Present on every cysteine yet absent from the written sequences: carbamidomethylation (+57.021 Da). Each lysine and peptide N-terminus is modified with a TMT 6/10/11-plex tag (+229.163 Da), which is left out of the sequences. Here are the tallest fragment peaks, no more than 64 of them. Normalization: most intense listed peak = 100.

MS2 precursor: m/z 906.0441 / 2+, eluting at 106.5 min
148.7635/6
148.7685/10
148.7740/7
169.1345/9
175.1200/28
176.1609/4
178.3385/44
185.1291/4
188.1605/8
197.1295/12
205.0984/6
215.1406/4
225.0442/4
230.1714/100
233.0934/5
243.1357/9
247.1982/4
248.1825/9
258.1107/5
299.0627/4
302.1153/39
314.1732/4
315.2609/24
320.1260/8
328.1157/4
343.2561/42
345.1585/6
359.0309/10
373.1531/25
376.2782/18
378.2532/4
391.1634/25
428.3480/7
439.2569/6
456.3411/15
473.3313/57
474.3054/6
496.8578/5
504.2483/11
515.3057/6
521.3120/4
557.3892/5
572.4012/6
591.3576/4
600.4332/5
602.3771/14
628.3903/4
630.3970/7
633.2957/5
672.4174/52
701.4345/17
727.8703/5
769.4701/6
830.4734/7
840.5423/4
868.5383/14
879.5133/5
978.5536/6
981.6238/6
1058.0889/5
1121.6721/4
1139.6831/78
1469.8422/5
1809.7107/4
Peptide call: LLTDPVLEAGVSLVR
Confidence in the match: near certain, 99%
Modified residues: only the fixed ones
Calculated mass: 1810.0767 Da
Error: -1.7 ppm
Share of listed intensity explained: 50%
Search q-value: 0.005
Source protein: Macrophage colony-stimulating factor 1 receptor (CSF1R, P07333)
Organism: Homo sapiens
Specificity: one end was not made by the enzyme
Residues the ladder does not order: G10-V11, S12-V14
Interpreted peaks:
175.1200,y(1)
230.1714,whole tag
258.1107,EAG internal
314.1732,LEA internal
315.2609,a(1)
343.2561,b(1)
428.3480,a(2)
439.2569,PVLE internal
456.3411,b(2)
474.3054,y(4)
557.3892,b(3)
630.3970,y(6)
672.4174,b(4)
701.4345,y(7)
769.4701,b(5)
830.4734,y(8)
840.5423,a(6)
868.5383,b(6)
981.6238,b(7)
1121.6721,y(11)-H2O
1139.6831,y(11)

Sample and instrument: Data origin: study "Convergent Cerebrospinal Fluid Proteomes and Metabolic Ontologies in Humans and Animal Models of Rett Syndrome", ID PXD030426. Organisms in this study: Homo sapiens and Rattus norvegicus. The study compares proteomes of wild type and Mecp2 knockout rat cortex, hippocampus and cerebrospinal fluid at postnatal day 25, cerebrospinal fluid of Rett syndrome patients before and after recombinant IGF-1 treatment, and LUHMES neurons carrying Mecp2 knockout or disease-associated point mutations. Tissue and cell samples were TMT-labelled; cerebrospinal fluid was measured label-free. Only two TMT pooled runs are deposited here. Digestion enzyme: trypsin. Data were collected with HCD fragmentation on Orbitrap Fusion Lumos.